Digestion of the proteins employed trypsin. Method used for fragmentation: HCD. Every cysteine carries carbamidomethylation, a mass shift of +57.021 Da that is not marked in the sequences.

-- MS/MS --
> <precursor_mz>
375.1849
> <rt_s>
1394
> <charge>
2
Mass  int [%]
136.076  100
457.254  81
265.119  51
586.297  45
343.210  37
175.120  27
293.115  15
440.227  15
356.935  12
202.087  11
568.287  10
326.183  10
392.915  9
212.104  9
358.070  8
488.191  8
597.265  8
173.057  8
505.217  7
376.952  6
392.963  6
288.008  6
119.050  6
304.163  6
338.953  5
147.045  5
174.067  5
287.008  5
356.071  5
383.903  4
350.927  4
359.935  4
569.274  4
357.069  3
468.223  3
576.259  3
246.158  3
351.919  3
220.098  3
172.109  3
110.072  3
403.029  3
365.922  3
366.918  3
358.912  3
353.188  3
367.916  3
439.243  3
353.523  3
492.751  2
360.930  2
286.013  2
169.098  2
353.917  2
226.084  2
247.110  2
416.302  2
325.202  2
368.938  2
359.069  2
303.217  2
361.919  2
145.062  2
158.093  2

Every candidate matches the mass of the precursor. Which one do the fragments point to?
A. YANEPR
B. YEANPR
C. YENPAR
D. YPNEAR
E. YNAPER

C, namely YENPAR.

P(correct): 0.99
Explained peaks: y1 175.120; y2 246.158; y3 343.210; y4 457.254; y5 586.297; b2 293.115; y1-NH3 158.093; y3-H2O 325.202; y3-NH3 326.183; y4-H2O 439.243; y4-NH3 440.227; y5-H2O 568.287; y5-NH3 569.274; a2 265.119; int. PA 169.098; int. NP 212.104; imm(Y) 136.076